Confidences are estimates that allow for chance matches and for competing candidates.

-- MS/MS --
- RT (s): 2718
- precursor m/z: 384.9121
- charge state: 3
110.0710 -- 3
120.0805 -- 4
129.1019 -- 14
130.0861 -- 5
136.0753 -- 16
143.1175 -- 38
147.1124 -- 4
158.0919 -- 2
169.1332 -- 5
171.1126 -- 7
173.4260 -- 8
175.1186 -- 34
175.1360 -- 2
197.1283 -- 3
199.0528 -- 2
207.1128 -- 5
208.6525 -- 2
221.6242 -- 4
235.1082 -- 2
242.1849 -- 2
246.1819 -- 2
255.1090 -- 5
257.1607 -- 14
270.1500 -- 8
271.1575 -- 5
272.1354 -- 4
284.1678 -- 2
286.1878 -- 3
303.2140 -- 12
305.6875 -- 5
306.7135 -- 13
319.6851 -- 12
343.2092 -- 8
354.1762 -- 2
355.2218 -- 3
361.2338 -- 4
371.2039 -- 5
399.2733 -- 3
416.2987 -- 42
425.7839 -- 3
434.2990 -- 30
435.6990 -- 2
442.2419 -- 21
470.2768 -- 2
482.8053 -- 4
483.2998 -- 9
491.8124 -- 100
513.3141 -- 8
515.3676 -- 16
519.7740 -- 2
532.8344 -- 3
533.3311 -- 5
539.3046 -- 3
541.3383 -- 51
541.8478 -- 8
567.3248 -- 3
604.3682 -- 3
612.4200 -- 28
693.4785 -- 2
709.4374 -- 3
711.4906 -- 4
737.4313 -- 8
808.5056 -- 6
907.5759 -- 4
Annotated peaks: 143.12 [a2], 158.09 [y1-17], 169.13 [int VP-28], 171.11 [b2], 175.12 [y1], 197.13 [int VP], 208.65 [y3^2], 221.62 [b4^2], 242.18 [int LK], 271.16 [b5^2], 272.14 [int DR], 286.19 [y2-17], 303.21 [y2], 306.71 [y5^2], 319.69 [b6^2], 361.23 [y9^3], 371.20 [int VDR], 399.27 [y3-17], 416.30 [y3], 425.78 [y7-17^2], 434.30 [y7^2], 442.24 [b4], 482.81 [y8-18^2], 483.30 [y8-17^2], 491.81 [y8^2], 515.37 [y4], 532.83 [y9-17^2], 612.42 [y5], 709.44 [a7], 711.49 [y6], 737.43 [b7]
Suggested sequence: AVDRVPVLKR
Assignment confidence: almost certain
Matched intensity: 67% | Cleavages seen: 9 of 9 | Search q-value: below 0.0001 | Precursor neutral mass: 1151.714 Da

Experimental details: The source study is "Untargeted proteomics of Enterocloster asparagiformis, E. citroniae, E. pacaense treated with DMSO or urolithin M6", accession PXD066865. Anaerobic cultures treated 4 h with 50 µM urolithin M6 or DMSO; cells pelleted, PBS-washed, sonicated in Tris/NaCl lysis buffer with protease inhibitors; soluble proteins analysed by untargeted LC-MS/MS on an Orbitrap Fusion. Recorded for this sample: material: cell lysate; treatment: vehicle (DMSO); time: 4 h. The digest was prepared with trypsin. Tandem mass spectra were obtained on Orbitrap Fusion.